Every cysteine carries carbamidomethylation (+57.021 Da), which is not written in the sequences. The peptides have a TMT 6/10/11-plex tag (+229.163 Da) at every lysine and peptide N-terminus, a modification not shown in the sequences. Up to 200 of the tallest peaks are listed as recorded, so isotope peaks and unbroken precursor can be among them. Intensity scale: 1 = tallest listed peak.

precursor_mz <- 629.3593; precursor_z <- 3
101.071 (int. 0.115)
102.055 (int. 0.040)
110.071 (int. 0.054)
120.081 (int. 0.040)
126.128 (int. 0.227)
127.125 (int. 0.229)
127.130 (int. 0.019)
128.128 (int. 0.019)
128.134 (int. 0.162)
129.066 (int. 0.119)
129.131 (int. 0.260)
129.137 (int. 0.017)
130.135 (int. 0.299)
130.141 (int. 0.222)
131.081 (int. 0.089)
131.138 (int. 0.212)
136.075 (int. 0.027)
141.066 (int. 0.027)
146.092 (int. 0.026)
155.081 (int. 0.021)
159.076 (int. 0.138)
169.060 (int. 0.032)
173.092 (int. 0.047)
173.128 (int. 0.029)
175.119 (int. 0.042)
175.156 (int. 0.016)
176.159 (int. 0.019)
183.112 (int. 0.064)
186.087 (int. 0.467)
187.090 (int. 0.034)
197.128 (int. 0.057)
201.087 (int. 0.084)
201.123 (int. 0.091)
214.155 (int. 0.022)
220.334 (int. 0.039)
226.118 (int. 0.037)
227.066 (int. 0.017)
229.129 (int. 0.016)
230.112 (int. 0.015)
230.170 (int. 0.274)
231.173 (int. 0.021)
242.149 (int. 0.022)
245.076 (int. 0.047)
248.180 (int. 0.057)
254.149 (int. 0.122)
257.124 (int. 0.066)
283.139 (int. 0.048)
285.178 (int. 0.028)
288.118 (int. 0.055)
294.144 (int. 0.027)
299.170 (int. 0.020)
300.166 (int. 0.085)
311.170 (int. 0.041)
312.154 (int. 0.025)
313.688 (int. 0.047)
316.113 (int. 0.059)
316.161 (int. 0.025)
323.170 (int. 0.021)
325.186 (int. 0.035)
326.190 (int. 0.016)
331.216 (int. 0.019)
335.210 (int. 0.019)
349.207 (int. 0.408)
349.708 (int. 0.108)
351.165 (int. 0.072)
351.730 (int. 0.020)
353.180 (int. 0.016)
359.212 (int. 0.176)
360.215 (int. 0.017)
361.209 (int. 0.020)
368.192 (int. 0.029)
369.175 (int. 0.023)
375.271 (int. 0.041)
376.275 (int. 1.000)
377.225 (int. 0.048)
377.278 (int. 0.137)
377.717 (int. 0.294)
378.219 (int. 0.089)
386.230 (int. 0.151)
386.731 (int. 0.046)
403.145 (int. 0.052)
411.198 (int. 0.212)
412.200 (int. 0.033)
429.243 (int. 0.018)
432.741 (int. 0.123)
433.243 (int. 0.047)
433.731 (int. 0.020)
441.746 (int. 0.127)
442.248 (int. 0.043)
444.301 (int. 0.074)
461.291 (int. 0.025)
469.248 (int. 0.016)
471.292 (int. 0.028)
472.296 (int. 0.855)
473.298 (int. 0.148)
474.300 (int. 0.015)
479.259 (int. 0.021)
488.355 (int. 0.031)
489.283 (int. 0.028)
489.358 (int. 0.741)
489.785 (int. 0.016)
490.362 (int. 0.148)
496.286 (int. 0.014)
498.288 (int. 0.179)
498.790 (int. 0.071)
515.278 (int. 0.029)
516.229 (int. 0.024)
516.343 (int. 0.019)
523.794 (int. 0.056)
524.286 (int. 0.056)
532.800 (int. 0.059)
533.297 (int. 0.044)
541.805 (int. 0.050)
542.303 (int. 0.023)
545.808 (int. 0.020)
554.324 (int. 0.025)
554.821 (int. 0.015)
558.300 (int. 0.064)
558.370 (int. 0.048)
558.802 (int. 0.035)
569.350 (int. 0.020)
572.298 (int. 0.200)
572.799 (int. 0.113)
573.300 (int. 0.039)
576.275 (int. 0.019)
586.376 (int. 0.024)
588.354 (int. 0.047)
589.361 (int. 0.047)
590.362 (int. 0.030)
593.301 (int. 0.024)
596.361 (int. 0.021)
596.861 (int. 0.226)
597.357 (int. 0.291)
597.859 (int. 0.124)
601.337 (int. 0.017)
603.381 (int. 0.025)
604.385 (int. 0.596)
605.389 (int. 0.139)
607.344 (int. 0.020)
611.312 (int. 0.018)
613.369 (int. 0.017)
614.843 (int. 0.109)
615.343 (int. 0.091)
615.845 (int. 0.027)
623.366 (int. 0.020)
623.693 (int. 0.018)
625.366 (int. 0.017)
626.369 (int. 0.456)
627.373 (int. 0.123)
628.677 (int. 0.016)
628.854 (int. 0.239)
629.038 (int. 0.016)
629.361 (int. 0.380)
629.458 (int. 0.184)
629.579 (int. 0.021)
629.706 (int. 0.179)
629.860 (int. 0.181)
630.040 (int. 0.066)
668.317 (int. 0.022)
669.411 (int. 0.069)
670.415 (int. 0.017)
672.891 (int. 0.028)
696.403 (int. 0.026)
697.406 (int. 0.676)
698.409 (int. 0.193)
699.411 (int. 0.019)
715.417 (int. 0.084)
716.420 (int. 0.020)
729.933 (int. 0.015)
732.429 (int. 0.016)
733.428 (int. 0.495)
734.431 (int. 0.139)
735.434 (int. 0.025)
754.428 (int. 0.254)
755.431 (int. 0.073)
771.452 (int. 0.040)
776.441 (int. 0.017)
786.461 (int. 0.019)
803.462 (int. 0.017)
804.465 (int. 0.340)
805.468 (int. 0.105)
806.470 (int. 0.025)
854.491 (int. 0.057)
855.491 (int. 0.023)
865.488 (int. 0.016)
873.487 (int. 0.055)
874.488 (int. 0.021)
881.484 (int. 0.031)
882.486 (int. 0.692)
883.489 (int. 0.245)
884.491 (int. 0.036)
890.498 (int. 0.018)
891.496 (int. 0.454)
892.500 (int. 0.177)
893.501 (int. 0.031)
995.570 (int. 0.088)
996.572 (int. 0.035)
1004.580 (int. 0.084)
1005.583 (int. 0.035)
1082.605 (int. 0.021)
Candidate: EIPGAGQLSAEDLK (very high, 99%)
Error: -0.1 ppm | Share of listed intensity explained: 68% | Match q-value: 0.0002 | Order not shown by the fragments: none
Fragment annotation:
- y1, 376.275
- y2, 489.358
- y3, 604.385
- y4, 733.428
- y5, 804.465
- y6, 891.496
- y7, 1004.580
- b1, 359.212
- b2, 472.296
- b3, 569.350
- b4, 626.369
- b5, 697.406
- b6, 754.428
- b7, 882.486
- b8, 995.570
- b9, 1082.605
- y3-H2O, 586.376
- y4-H2O, 715.417
- y5-H2O, 786.461
- y6-H2O, 873.487
- a1, 331.216
- a2, 444.301
- a5, 669.411
- a7, 854.491
- precursor+++, 629.361
- int GA, 129.066
- int SA-CO, 131.081
- int SA-H2O, 141.066
- int PG, 155.081
- int SA, 159.076
- int AE-CO, 173.092
- int LS-CO, 173.128
- int LS-H2O, 183.112
- int GQ, 186.087
- int AE, 201.087
- int LS, 201.123
- int QL-CO, 214.155
- int PGA, 226.118
- int ED-H2O, 227.066
- int QL, 242.149
- int ED, 245.076
- int AGQ, 257.124
- int PGAG, 283.139
- int SAE, 288.118
- int GQL, 299.170
- int AED, 316.113
- int SAED, 403.145
- int PGAGQ, 411.198
- imm(Q), 101.071
- imm(E), 102.055
- tag ion, 230.170
- reporter ion, 126.128
- reporter ion, 127.125
- reporter ion, 127.130
- reporter ion, 128.128
- reporter ion, 128.134
- reporter ion, 129.131
- reporter ion, 129.137
- reporter ion, 130.135
- reporter ion, 130.141
- reporter ion, 131.138
- int GQ isotope, 187.090
- tag ion isotope, 231.173
- b1 isotope, 360.215
- y1 isotope, 377.278
- int PGAGQ isotope, 412.200
- b2 isotope, 473.298
- b2 2nd isotope, 474.300
- y2 isotope, 490.362
- y3 isotope, 605.389
- b4 isotope, 627.373
- a5 isotope, 670.415
- b5 isotope, 698.409
- b5 2nd isotope, 699.411
- y4-H2O isotope, 716.420
- y4 isotope, 734.431
- y4 2nd isotope, 735.434
- b6 isotope, 755.431
- y5 isotope, 805.468
- y5 2nd isotope, 806.470
- a7 isotope, 855.491
- y6-H2O isotope, 874.488
- b7 isotope, 883.489
- b7 2nd isotope, 884.491
- y6 isotope, 892.500
- y6 2nd isotope, 893.501
- b8 isotope, 996.572
- y7 isotope, 1005.583

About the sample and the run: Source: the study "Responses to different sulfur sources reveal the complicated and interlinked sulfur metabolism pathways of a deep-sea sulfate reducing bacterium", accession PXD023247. Species: Oceanidesulfovibrio marinus. Cells lysed by sonication in 8 M urea; reduced, alkylated, trypsin digested; TMT labelled, pooled; high-pH reverse-phase fractionation; nanoLC-MS/MS on Q Exactive Plus, NSI positive mode, data-dependent acquisition. Sample conditions: run type: fraction series; strain: CS1; material: cells. The digesting enzyme was trypsin. Run on Q Exactive Plus, fragmented with HCD.